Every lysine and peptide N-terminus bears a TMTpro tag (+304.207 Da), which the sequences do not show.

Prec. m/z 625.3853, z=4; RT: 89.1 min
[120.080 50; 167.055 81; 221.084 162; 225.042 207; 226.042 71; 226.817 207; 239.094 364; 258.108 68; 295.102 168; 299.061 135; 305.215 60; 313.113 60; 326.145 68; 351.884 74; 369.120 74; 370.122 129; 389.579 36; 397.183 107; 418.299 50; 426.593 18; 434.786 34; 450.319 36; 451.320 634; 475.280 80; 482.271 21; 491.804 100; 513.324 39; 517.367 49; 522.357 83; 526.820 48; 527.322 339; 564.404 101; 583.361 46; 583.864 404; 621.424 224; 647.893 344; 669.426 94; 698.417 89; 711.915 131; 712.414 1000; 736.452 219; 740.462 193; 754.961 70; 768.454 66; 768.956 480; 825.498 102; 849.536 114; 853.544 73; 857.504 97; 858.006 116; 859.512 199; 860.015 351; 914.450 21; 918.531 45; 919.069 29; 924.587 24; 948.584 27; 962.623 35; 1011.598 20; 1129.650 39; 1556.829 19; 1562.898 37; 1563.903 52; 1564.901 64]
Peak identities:
int QE	258.11
cleaved tag	305.22
b2 2+	434.79
y1	451.32
b3 2+	491.80
b4 2+	527.32
y2	564.40
b5 2+	583.86
y3	621.42
b6 2+	647.89
b7 2+	712.41
y4	736.45
b8 2+	768.96
b9 2+	825.50
y5	849.54
y6	962.62
Interpretation: MKNALQELIIDGIK, 99%
Backbone bonds with an ion: 12 of 13; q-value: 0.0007; Neutral mass: 2497.512 Da; Residues the ladder does not order: M1-K2

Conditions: Enzyme: trypsin. The experiment used Orbitrap Fusion Lumos as its mass spectrometer.